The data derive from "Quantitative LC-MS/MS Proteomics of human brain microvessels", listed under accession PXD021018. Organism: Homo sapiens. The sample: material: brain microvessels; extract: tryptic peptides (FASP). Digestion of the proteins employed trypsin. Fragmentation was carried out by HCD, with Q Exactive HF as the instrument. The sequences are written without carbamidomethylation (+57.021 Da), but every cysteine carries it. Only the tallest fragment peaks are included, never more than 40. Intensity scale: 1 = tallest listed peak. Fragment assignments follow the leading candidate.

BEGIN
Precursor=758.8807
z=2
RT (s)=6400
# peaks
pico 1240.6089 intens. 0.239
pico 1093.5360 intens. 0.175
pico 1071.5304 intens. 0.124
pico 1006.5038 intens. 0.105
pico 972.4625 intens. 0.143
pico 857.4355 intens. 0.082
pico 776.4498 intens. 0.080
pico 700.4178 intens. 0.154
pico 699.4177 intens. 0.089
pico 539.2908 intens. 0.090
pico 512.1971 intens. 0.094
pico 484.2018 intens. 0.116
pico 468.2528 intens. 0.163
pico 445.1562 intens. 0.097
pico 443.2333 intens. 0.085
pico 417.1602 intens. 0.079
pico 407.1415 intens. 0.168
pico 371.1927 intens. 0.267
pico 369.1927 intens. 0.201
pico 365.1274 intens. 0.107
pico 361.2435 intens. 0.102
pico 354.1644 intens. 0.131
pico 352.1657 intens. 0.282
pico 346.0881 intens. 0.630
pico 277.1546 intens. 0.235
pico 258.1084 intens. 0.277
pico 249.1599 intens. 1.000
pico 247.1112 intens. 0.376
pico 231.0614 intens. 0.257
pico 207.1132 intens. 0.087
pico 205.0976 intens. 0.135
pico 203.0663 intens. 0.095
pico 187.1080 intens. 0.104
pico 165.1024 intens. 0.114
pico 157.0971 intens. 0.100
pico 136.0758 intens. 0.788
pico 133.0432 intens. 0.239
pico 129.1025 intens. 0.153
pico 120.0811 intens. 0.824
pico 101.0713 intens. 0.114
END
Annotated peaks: {"361.2435": "y3 +TIK", "776.4498": "y7", "1006.5038": "y9 +DD", "1093.5360": "y10 +S", "1240.6089": "y11 +F", "277.1546": "b2 +YI", "129.1025": "y1-H2O", "249.1599": "a2", "203.0663": "int SD", "231.0614": "int DD", "101.0713": "imm. Q", "120.0811": "imm. F", "136.0758": "imm. Y"}
Candidate: YIFSDDSSQLTIK, probable
Chemical formula: C68H105N15O24
Theoretical neutral mass: 1515.7457 Da
Explained intensity: 48%
Bonds covered: 5 of 12
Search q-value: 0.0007
Order not fixed by the main ion series: Y1-I2, S7-L10, T11-K13